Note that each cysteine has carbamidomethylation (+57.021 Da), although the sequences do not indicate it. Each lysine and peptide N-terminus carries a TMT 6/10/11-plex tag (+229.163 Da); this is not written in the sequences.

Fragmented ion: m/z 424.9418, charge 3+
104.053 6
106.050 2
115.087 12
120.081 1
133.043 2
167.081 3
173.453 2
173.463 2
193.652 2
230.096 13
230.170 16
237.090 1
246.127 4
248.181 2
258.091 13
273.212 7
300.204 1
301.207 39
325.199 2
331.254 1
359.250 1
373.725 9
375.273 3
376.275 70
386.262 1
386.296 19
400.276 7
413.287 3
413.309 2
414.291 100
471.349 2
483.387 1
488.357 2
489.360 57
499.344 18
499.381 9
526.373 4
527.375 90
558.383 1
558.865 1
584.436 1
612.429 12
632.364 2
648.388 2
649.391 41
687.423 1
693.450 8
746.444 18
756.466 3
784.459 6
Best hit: AILPCIK, possible, 50%; else AIIPCIK, possible, 50%
The I/L forms fit the peaks equally well.
Explained peaks under the best match: Imm-C(cam) (133.043); internal-PC-CO (230.096); whole tag (230.170); internal-PC (258.091); a1 (273.212); b1 (301.207); y3++ (325.199); y1-NH3 (359.250); y4++ (373.725); y1 (376.275); a2 (386.296); b2 (414.291); y2-H2O (471.349); y2 (489.360); a3 (499.381); b3 (527.375); y3-NH3 (632.364); y3 (649.391); y4 (746.444); a5 (756.466); b5 (784.459)

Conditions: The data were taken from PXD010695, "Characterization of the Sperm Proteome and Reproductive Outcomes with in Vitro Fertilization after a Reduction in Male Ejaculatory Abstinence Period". The sample derives from Homo sapiens. Sample details: material: sperm from semen; clinical group: normal. The proteins had been digested by trypsin. The measurements used Orbitrap Fusion as the mass spectrometer and HCD for fragmentation.